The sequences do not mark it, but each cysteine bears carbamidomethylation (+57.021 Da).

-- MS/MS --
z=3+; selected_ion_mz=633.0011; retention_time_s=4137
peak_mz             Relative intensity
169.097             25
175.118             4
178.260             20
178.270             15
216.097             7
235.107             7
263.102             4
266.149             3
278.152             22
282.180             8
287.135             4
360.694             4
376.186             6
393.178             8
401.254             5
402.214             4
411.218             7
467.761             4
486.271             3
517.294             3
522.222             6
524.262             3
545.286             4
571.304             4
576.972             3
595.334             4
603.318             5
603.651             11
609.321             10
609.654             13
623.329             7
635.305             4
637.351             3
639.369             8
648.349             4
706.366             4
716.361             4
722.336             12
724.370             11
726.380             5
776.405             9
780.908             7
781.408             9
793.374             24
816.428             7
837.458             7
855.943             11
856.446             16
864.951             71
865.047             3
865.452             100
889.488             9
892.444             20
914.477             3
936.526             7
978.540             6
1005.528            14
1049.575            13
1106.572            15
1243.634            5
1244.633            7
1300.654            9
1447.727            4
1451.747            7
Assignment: APPALFGHTLVASLEDMK
Match confidence: very strong
Alternatives: -
Calculated monoisotopic mass: 1895.9815 Da | Error: -0.0 ppm | Intensity explained: 68% | Cleavages seen: 16 of 17 | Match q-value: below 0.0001 | Source protein: Microtubule-associated protein (MAP2, A0A8I5R684) | Measured neutral mass: 1895.981 Da | Order taken from the database: M17-K18
Explained peaks:
ion	m/z
b2	169.097
b3	266.149
y2	278.152
PAL internal	282.180
y3	393.178
PALFG internal	486.271
y4	522.222
y16+++	576.972
y17+++	609.321
y17+++ isotope	609.654
PALFGH internal	623.329
y5	635.305
y6	722.336
y13++	724.370
y14++	780.908
y14++ isotope	781.408
y7	793.374
y15++	816.428
y16-H2O++	855.943
y16-NH3++	856.446
y16++	864.951
y16++ isotope	865.452
y8	892.444
y9	1005.528
y10	1106.572
y11	1243.634
y11 isotope	1244.633
y12	1300.654
y13	1447.727
Probable co-eluting peptide: DFLLQQTMLR/2 at m/z 632.84, with y1 175.118, b2 263.102, b3 376.186, y5 648.349, y6 776.405, y7 889.488

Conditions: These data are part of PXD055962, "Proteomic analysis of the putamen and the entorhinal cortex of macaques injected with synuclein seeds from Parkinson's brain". Recorded for this sample: organism: Papio (baboon). The peptides come from proteins digested with trypsin. Instrument: Orbitrap Fusion Lumos; fragmentation: HCD.